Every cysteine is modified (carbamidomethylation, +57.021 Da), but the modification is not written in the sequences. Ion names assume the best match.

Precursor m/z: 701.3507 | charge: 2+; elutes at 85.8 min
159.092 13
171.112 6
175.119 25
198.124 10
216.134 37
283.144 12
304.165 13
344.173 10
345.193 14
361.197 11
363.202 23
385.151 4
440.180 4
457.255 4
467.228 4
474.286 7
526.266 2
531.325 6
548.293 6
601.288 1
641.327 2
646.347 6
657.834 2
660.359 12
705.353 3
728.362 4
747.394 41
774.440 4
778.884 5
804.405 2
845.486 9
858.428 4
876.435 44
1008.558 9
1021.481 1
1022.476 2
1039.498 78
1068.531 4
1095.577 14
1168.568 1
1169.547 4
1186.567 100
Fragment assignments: 159.092 [immonium W] | 175.119 [y1] | 198.124 [b2-H2O] | 216.134 [b2] | 344.173 [y2-NH3] | 345.193 [b3-H2O] | 361.197 [y2] | 363.202 [b3] | 440.180 [internal FYE] | 457.255 [y3-NH3] | 474.286 [y3] | 526.266 [b4] | 657.834 [y9 2+] | 660.359 [y4] | 747.394 [y5] | 858.428 [y6-H2O] | 876.435 [y6] | 1021.481 [y7-H2O] | 1022.476 [y7-NH3] | 1039.498 [y7] | 1169.547 [y8-NH3] | 1186.567 [y8]
Candidates, best first:
* SKFYESWLWR - confident, 99%
Mods: none
Share of listed intensity explained: 80%
Protein: Venom factor isoform X1 (LOC106592053, A0ABM3DZ83)
Residues: 866-875

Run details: The sample originates from Salmo salar. Protein digestion was performed with trypsin. Spectra from Q Exactive.